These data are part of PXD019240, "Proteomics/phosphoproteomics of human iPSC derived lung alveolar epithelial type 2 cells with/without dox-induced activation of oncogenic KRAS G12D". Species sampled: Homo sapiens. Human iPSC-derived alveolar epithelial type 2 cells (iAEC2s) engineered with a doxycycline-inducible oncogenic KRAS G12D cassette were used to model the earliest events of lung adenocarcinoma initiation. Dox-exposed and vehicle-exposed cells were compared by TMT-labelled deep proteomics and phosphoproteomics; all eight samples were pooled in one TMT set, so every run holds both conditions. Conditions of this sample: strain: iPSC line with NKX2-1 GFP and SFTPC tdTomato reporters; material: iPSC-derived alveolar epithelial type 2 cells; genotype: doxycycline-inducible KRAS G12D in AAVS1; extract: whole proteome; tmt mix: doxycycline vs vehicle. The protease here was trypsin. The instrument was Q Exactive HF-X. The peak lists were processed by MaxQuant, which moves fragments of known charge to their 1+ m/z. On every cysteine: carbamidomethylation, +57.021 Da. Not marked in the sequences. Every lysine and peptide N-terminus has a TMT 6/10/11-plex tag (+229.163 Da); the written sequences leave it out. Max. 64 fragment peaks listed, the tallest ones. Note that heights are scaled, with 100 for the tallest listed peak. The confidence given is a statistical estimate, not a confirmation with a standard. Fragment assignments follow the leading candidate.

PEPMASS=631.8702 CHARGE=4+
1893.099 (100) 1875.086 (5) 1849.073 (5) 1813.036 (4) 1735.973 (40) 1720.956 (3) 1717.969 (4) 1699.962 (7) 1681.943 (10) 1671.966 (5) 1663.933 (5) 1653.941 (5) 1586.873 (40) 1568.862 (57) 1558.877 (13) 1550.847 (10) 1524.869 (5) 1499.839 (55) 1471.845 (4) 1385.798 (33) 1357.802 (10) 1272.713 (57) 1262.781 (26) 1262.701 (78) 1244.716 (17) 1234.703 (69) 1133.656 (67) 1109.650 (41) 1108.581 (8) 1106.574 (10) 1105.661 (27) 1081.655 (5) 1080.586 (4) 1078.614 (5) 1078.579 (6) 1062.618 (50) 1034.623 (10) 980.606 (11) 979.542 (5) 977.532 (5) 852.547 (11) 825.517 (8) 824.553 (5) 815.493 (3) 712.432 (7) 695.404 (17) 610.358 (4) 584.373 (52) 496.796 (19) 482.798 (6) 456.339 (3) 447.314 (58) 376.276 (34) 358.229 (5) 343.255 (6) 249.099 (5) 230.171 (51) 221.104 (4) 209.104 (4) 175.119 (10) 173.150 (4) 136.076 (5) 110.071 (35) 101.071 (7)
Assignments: imm(Q) (101.07) | imm(H) (110.07) | imm(Y) (136.08) | int(HA) (209.10) | cleaved tag (230.17) | b1 (358.23) | y1 (376.28) | y2 (447.31) | y3 (584.37) | y4-NH3 (695.40) | y4 (712.43) | a3 (824.55) | y5 (825.52) | b3 (852.55) | b4 (980.61) | a5 (1081.66) | b5 (1109.65) | a6 (1244.72) | b6 (1272.71) | a7 (1357.80) | b7 (1385.80) | a8 (1471.85) | b8 (1499.84) | a9 (1558.88) | b9-H2O (1568.86) | b9 (1586.87) | a10 (1671.97) | b10-H2O (1681.94) | b10 (1699.96) | b11 (1813.04)
Hits: {"QKHQEYLNSILQHAK": "confident"}
Chemical formula: C105[13C]12H189N28[15N]3O30; Calculated monoisotopic mass: 2523.4530 Da; Precursor mass error: -0.5 ppm; Intensity explained: 52%; Bonds covered: 13 of 14; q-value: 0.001; Residues the ladder does not order: K2-H3